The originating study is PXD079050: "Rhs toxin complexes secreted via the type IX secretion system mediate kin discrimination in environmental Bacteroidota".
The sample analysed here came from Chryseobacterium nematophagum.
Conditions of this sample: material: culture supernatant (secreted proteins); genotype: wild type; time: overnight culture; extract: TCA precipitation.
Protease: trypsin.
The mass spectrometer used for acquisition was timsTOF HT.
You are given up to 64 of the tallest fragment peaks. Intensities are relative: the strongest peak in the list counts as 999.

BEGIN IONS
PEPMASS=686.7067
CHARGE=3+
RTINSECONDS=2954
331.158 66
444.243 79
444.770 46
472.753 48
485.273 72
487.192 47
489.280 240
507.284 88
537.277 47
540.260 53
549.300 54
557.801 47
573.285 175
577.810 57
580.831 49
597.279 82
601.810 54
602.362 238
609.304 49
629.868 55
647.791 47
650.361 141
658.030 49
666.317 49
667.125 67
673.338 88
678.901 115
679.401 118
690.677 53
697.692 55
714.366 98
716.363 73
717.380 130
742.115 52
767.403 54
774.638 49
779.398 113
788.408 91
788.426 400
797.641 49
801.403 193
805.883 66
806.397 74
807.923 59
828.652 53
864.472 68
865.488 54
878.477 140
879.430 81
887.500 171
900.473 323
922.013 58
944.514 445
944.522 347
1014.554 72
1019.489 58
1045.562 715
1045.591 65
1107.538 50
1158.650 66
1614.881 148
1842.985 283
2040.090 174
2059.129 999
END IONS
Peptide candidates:
* SKDIEQ[Deamidated]VVITGVADIAKDR - firm, 98%
Formula: C88H152N24O32
Monoisotopic mass: 2057.1004 Da
Explained intensity: 52%
Order taken from the database: S1-K2, A16-R19
Peaks accounted for: {"b3": 331.158, "b4": 444.243, "y9 2+": 472.753, "y4": 489.280, "b9 2+": 507.284, "b10-NH3 2+": 549.300, "b10 2+": 557.801, "b5": 573.285, "b11-NH3 2+": 577.810, "y5": 602.362, "y13 2+": 678.901, "y13 2+ isotope": 679.401, "y6": 717.380, "y7": 788.426, "b7": 801.403, "y15 2+": 807.923, "y16 2+": 864.472, "y8": 887.500, "b8": 900.473, "y9": 944.514, "y10": 1045.562, "y11": 1158.650, "y15": 1614.881, "y17": 1842.985}